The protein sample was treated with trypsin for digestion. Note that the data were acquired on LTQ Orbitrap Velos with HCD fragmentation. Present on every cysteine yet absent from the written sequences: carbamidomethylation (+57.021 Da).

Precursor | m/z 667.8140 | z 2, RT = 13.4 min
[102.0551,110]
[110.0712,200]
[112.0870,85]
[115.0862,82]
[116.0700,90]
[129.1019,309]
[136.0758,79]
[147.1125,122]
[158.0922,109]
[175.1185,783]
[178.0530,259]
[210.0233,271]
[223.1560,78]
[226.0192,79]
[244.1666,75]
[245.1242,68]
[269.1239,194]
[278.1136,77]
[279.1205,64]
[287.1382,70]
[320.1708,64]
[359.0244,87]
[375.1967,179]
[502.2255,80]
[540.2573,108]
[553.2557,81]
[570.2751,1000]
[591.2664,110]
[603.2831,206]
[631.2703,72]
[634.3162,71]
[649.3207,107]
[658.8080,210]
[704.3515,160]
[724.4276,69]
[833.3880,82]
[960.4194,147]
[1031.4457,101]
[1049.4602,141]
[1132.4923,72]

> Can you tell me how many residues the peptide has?
Residues: 11.

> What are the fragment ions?
y1 +R (175.1185), y3 +AE (375.1967), y5 +SE (591.2664), y6 +L (704.3515), y7 +E (833.3880), y9 +SE (1049.4602), y10(2+) +R (603.2831), b4 (502.2255), b5 +E (631.2703), b8 +LSE (960.4194), b9 +A (1031.4457), y1-NH3 (158.0922), y2-NH3 (287.1382), b2-NH3 (269.1239), a1 (102.0551), precursor-H2O(2+) (658.8080), imm. R-NH3 (112.0870)

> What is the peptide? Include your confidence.
ERSEELSEAER
Estimated confidence: confident

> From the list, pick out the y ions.
y1, y3, y5, y6, y7, y9 and y10.

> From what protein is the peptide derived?
Cytoglobin (Cygb, Q9CX80), residues 14 to 24.

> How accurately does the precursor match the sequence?
With a calculated m/z of 667.8128, the error comes to +1.8 ppm.